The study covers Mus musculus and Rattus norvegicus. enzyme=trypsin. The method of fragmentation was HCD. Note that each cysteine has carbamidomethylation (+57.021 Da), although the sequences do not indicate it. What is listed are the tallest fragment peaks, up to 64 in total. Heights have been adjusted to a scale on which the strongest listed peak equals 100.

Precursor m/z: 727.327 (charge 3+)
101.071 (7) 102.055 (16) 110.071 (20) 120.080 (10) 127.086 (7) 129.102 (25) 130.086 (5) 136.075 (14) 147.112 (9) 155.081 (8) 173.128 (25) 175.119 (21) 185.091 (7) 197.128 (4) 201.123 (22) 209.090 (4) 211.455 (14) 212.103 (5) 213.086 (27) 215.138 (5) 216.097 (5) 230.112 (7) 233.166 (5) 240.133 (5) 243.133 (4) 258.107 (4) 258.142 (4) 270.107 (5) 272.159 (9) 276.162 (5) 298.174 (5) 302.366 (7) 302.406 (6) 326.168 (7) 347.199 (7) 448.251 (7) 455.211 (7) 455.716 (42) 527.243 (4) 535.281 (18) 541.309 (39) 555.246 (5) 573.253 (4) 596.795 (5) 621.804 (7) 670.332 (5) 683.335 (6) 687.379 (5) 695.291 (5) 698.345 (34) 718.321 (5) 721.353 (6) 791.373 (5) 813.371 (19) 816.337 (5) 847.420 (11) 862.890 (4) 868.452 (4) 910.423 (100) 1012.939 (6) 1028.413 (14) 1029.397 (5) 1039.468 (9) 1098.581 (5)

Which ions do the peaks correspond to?
ion	m/z
y1	175.12
y3	347.20
y4	448.25
y5	535.28
y6	698.35
y7	813.37
y8	910.42
y8^2	455.72
y9	1039.47
b2	201.12
b3	272.16
b6	573.25
b9	816.34
b11	1028.41
a2	173.13
int. GP-CO	127.09
int. GP	155.08
int. PD-CO	185.09
int. GGP	212.10
int. PD	213.09
int. LE-CO	215.14
int. LE	243.13
int. AAD	258.11
int. GPD	270.11
int. PDL	326.17
int. PDLE	455.21
Imm-E	102.06
Imm-Y	136.08

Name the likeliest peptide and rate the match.
SLAADDEGGPDLEPDYSTATR (confidence 99%)

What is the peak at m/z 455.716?
m/z 455.716 is labelled y8^2, which refers to the last 8 residues (PDYSTATR), charge 2+.